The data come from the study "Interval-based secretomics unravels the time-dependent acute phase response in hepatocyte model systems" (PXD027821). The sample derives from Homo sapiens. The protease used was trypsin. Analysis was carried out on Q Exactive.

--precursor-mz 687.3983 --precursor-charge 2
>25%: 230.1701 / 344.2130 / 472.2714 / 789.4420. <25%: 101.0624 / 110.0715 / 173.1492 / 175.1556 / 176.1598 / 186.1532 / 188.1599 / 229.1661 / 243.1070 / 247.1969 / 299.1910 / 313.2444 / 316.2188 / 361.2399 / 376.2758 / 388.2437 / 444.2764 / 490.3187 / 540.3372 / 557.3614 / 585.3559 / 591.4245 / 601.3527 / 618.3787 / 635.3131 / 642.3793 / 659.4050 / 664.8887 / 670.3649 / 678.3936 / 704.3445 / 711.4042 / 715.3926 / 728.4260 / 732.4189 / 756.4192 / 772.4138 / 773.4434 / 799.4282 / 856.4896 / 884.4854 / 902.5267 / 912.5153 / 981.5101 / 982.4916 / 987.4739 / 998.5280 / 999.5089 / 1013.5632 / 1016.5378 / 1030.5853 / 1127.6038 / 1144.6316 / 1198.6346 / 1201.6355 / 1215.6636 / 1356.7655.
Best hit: [TMT6plex]-NQIGNQNK[TMT6plex] (prob. 0.99)
Modified residues: a TMT 6/10/11-plex tag on the N-terminus and a TMT 6/10/11-plex tag on K8
Formula: C52[13C]8H102N16[15N]2O18
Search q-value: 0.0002
Observed mass: 1372.782 Da
Fragment assignments: y1 = 376.2758, y2 = 490.3187, y3 = 618.3787, y4 = 732.4189, y5 = 789.4420, y6 = 902.5267, y7 = 1030.5853, b1 = 344.2130, b2 = 472.2714, b3 = 585.3559, b4 = 642.3793, b5 = 756.4192, b6 = 884.4854, b7 = 998.5280, y3-NH3 = 601.3527, y4-NH3 = 715.3926, y5-NH3 = 772.4138, y7-NH3 = 1013.5632, a1 = 316.2188, a2 = 444.2764, a3 = 557.3614, a5 = 728.4260, a6 = 856.4896, p-H2O++ = 678.3936, int NQ = 243.1070, intact tag = 230.1701